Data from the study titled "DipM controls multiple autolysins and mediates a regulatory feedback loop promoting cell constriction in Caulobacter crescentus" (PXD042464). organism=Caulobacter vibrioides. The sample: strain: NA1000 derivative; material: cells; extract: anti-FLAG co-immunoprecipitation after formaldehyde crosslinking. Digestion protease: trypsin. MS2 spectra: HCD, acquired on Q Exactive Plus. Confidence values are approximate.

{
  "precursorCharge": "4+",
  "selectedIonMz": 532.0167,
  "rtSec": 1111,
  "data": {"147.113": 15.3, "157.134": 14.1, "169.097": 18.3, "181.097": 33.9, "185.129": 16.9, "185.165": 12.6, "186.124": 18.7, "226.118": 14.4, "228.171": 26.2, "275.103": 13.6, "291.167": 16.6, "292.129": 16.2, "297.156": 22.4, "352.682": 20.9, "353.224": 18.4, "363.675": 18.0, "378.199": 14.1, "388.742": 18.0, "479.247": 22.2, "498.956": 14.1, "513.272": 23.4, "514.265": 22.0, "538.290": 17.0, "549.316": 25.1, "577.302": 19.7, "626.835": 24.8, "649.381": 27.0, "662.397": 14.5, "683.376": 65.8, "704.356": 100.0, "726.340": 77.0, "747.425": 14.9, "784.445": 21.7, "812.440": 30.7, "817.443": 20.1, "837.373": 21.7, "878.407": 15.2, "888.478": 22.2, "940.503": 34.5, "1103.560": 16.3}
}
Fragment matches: 726.340 y(6) | 940.503 b(9) | 297.156 PAQ internal | 514.265 y(4) | 837.373 y(7)-NH3 | 363.675 y(6)²⁺ | 1103.560 b(10) | 292.129 b(2) | 147.113 y(1) | 226.118 APG internal | 275.103 b(2)-NH3
Suggested sequence: YQGIRPAPGYPAQPDHTEK, 0.90
PTMs: none
Elemental formula: C95H141N27O29
Precursor error: -0.5 ppm
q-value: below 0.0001
Measured neutral mass: 2124.038 Da
Order taken from the database: Y1-Q2, G3-G9, P11-Q13, P14-D15, H16-E18